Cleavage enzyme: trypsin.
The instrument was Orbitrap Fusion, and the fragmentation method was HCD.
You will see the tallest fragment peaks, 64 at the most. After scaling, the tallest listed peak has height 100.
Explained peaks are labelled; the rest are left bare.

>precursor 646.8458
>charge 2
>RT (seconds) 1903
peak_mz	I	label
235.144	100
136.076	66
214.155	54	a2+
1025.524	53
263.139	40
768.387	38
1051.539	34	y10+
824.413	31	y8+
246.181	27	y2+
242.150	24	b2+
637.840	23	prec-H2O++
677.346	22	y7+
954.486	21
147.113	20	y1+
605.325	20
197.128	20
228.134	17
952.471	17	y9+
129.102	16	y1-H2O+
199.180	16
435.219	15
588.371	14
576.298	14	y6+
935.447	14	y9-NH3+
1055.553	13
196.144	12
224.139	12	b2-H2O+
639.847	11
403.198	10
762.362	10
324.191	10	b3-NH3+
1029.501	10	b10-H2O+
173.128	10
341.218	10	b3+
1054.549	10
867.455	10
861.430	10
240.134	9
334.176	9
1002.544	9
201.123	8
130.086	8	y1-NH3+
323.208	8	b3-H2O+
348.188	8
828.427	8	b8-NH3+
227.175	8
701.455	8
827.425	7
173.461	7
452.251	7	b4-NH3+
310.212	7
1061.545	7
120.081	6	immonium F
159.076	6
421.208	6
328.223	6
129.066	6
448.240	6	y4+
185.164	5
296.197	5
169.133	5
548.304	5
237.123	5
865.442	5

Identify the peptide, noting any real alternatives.
1) QIVQFTGASDVK [0.99]